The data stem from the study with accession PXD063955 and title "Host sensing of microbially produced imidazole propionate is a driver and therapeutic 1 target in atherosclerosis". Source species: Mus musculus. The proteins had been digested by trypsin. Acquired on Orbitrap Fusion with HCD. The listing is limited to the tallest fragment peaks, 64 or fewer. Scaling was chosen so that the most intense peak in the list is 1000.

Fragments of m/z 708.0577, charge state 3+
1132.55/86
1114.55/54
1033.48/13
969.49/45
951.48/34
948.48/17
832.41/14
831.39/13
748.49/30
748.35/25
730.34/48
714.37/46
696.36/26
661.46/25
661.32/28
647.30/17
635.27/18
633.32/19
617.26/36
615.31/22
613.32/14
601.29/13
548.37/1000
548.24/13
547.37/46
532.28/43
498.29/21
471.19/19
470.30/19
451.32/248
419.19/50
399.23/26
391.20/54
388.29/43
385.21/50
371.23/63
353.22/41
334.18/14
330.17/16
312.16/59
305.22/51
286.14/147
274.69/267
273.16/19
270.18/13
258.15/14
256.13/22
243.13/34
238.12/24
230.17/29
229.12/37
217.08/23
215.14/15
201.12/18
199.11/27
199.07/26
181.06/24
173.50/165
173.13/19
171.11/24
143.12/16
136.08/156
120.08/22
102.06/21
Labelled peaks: [(451.32, "y1 +K[+304.2071]"), (548.37, "y2 +P"), (274.69, "y2^2+"), (661.46, "y3 +L"), (748.49, "y4 +S"), (229.12, "b2 +LD"), (286.14, "b3 +G"), (399.23, "b4 +L"), (498.29, "b5 +V"), (613.32, "b6 +D"), (714.37, "b7 +T"), (969.49, "b10 +PTG"), (1132.55, "b11 +Y"), (696.36, "b7-H2O"), (951.48, "b10-H2O"), (1114.55, "b11-H2O"), (201.12, "a2"), (258.15, "a3"), (371.23, "a4"), (470.30, "a5"), (143.12, "int GL-CO"), (171.11, "int GL"), (199.07, "int DT-H2O"), (199.11, "int TP"), (215.14, "int IE-CO"), (217.08, "int DT"), (238.12, "int PTG-H2O"), (243.13, "int IE"), (256.13, "int PTG"), (270.18, "int GLV"), (312.16, "int IES-H2O"), (330.17, "int IES"), (334.18, "int GYI"), (385.21, "int DGLV"), (419.19, "int PTGY"), (532.28, "int PTGYI"), (661.32, "int PTGYIE"), (102.06, "imm E"), (136.08, "imm Y"), (305.22, "whole tag")]
Top hit: LDGLVDTPTGYIESLPK[+304.2071]
P(correct): 0.99
Mods: a TMTpro tag on K17
Chemical formula: C90[13C]7H157N19[15N]2O31
Intensity explained: 80%
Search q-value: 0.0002
From protein: Nucleosome assembly protein 1-like 1 (Nap1l1, P28656)
Taxon: Mus musculus
Measured neutral mass: 2121.151 Da